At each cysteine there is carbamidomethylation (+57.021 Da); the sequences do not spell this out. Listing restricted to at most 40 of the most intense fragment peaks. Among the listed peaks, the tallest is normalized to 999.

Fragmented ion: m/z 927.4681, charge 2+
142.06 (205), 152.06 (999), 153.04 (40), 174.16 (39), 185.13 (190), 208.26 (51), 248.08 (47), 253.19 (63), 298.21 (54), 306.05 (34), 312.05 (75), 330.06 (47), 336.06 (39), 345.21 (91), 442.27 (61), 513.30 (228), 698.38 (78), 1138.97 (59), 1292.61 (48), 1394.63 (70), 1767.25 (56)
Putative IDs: {"LALYTTSYNEGQPAPTK": 0.90}
PTMs: none
Calculated mass: 1852.9207 Da
Share of listed intensity explained: 27%
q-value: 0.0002
Observed mass: 1852.922 Da
Order taken from the database: L1-A2, Y4-T5, T6-E10, G11-Q12, P13-A14, P15-K17
Peak labels: 513.30 (y5), 185.13 (b2), 345.21 (y3), 698.38 (y7), 298.21 (b3), 1292.61 (y12)

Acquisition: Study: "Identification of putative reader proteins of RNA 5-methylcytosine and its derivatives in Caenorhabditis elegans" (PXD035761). The biological source of the sample is Caenorhabditis elegans. Sample details: material: whole worm lysate, RNA bait pulldown; time: gravid adult; medium: NGM plates with E. coli HB101. Proteolysis: trypsin. Tandem mass spectra were obtained on Q Exactive. Fragment m/z values are singly charged equivalents where a charge could be assigned, and as recorded otherwise.